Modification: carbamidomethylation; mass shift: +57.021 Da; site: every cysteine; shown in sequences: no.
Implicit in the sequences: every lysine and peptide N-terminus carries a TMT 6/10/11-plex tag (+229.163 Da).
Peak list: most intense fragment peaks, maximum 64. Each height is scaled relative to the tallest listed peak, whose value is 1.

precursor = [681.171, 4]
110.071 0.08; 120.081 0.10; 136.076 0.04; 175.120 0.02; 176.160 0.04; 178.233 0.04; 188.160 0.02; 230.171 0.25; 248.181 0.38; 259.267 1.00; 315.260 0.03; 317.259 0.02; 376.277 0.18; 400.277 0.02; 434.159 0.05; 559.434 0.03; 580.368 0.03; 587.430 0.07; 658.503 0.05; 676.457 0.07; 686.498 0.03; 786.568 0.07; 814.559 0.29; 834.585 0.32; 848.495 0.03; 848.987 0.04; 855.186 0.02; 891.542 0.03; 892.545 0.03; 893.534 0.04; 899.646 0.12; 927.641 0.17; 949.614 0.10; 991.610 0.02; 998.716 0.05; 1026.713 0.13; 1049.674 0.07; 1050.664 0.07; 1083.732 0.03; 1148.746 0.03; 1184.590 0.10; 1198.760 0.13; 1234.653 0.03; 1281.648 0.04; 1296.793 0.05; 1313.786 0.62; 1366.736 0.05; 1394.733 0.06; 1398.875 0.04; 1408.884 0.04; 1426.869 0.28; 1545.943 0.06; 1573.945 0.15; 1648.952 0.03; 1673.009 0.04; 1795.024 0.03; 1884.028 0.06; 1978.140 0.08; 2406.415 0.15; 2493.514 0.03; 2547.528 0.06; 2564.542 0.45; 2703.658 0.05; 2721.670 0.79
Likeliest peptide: KVQLVGDDLFVTNTKK
Estimated probability: 99%
Molecular formula: C113[13C]16H217N25[15N]4O33
Calculated monoisotopic mass: 2720.6612 Da
Intensity explained: 54%
Residues whose order the peaks leave open: T12-N13, T14-K15
Identified fragments: F immonium at 120.081, cleaved tag at 230.171, y1 at 376.277, a1 at 559.434, b1 at 587.430, a2 at 658.503, b2 at 686.498, a3 at 786.568, b3 at 814.559, y3 at 834.585, y11++ at 848.495, a4 at 899.646, b4 at 927.641, a5 at 998.716, b5 at 1026.713, y5 at 1049.674, b6 at 1083.732, y6 at 1148.746, b7 at 1198.760, b8 at 1313.786, a9 at 1398.875, b9 at 1426.869, a10 at 1545.943, b10 at 1573.945, b11 at 1673.009, precursor at 2721.670

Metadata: The sample was taken from Bacillus subtilis PY79. The sample: strain: PY79; material: mature spores; extract: high pH reversed-phase peptide fraction; fraction: 7. The protease here was trypsin. MS used: Orbitrap Fusion.